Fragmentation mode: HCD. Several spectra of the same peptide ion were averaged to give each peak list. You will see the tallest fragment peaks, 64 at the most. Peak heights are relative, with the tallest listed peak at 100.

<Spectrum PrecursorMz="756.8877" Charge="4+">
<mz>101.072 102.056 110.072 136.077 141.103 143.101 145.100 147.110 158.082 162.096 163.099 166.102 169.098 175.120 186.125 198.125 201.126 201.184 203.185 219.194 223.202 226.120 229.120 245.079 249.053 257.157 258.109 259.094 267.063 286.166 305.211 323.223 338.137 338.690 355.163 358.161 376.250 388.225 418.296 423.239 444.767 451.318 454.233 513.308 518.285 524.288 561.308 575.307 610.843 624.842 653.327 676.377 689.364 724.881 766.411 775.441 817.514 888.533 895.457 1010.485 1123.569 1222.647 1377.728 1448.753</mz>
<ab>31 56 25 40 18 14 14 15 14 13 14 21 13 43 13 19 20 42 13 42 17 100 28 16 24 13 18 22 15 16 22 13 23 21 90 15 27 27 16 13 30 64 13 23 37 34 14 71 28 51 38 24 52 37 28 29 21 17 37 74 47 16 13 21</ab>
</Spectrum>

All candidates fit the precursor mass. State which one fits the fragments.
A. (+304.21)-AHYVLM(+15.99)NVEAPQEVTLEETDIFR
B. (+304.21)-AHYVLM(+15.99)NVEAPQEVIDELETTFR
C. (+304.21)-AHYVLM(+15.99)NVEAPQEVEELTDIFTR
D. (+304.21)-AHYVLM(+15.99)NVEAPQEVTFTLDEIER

(+304.21)-AHYVLM(+15.99)NVEAPQEVIDELETTFR (B). Matched fragment ions of the b and y series: 19 for A, 25 for B, 20 for C and 19 for D.

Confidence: almost certain, 99%
Peaks accounted for: 175.120 = y1, 423.239 = y3, 524.288 = y4, 653.327 = y5, 766.411 = y6, 895.457 = y7, 1010.485 = y8, 1123.569 = y9, 1222.647 = y10, 376.250 = b1, 513.308 = b2, 257.157 = b2²⁺, 676.377 = b3, 338.690 = b3²⁺, 775.441 = b4, 388.225 = b4²⁺, 888.533 = b5, 444.767 = b5²⁺, 518.285 = b6²⁺, 575.307 = b7²⁺, 624.842 = b8²⁺, 1377.728 = b9, 689.364 = b9²⁺, 1448.753 = b10, 724.881 = b10²⁺, 141.103 = int(AP-CO), 169.098 = int(AP), 198.125 = int(PQ-CO), 201.126 = int(VE-CO), 226.120 = int(PQ), 229.120 = int(VE), 245.079 = int(DE), 258.109 = int(QE), 355.163 = int(PQE), 358.161 = int(IDE), 454.233 = int(PQEV), 101.072 = Imm-Q, 102.056 = Imm-E, 110.072 = Imm-H, 136.077 = Imm-Y, 305.211 = whole tag